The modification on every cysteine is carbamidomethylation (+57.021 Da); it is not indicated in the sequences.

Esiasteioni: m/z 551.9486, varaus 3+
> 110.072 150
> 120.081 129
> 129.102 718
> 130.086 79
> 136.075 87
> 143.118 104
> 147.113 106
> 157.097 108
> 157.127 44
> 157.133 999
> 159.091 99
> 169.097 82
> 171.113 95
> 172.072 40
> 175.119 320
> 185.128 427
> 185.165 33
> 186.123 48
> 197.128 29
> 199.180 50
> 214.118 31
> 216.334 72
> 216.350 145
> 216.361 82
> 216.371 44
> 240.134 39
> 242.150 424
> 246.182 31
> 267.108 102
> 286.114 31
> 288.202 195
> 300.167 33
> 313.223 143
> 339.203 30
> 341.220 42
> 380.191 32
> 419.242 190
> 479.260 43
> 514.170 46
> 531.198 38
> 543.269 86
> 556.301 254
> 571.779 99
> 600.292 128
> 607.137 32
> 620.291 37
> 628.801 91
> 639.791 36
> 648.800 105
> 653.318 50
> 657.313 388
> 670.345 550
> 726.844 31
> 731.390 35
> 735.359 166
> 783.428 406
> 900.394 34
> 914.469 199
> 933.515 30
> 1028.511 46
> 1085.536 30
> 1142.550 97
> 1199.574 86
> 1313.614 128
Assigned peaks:
110.072	imm. H
129.102	GV-CO internal
143.118	IG-CO internal
157.097	GV internal
157.133	a2
171.113	IG internal
172.072	GN internal
175.119	y1
185.128	b2
214.118	GVG internal
242.150	b3
286.114	GGGN internal
288.202	y2
313.223	a4
341.220	b4
419.242	y3
543.269	y9++
556.301	y4
571.779	y10++
600.292	y11++
620.291	y12-NH3++
628.801	y12++
648.800	y13-NH3++
653.318	y5-NH3
657.313	y13++
670.345	y5
726.844	y15-NH3++
735.359	y15++
783.428	y6
914.469	y7
1028.511	y8
1085.536	y9
1142.550	y10
1199.574	y11
1313.614	y13
Call: AIGVGGGGGNMINHMIR
Confidence: 99%
Modified residues: none
Molecular formula: C68H116N24O20S2
Theoretical neutral mass: 1652.8239 Da
Precursor error: +0.0 ppm
Bonds covered: 15 of 16
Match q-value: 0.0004
Neutral mass: 1652.824 Da

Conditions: Sample details: organism: microbial mat metagenome (Epsilon- and Gammaproteobacteria); material: filamentous microbial biofilm; setting: shallow-water marine gas vent, about 3 m depth; extract: total protein, Laemmli buffer and urea, in-gel trypsin digest; method: label-free nanoLC-MS/MS, C18, Q Exactive HF, data-dependent acquisition. The sample was digested using trypsin.